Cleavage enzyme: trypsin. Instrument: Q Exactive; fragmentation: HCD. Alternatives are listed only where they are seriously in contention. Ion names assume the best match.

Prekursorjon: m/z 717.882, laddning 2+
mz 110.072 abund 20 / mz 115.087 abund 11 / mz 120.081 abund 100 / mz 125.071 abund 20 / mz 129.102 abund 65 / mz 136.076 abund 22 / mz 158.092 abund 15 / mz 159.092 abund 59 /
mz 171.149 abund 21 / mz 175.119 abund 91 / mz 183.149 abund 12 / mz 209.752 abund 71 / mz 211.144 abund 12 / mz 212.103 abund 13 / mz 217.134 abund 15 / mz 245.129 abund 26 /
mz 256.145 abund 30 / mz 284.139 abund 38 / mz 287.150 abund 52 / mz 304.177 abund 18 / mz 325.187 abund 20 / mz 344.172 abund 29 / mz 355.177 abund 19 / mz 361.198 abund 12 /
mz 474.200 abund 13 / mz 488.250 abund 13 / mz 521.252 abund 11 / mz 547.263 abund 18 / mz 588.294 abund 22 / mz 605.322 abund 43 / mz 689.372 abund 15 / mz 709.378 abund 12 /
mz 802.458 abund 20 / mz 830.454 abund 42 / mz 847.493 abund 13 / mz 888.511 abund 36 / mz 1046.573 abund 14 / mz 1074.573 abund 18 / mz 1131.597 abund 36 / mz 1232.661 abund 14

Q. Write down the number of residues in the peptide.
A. Number of residues: 11.

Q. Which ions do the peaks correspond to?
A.
- F immonium, 120.081
- y1-NH3, 158.092
- W immonium, 159.092
- y1, 175.119
- internal LP-CO, 183.149
- internal LP, 211.144
- internal PF-CO, 217.134
- internal PF, 245.129
- b2-NH3, 287.150
- b2, 304.177
- y2-NH3, 344.172
- y2, 361.198
- b4, 547.263
- y4-NH3, 588.294
- y4, 605.322
- precursor-NH3(2+), 709.378
- a7, 802.458
- b7, 830.454
- y7, 888.511
- a9, 1046.573
- b9, 1074.573
- y9, 1131.597

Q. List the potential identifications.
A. FRNEGLLPFWR, 90%

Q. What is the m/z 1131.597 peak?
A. The peak at m/z 1131.597 is y9: the last 9 residues (NEGLLPFWR), charge 1+.

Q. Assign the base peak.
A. The peak at m/z 120.081 is the ion F immonium, which here means the immonium ion of phenylalanine.

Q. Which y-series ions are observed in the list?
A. y1, y2, y4, y7 and y9.

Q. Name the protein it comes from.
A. ADP/ATP translocase (BOX15_Mlig015634g1, A0A267FYQ0), residues 68 to 78.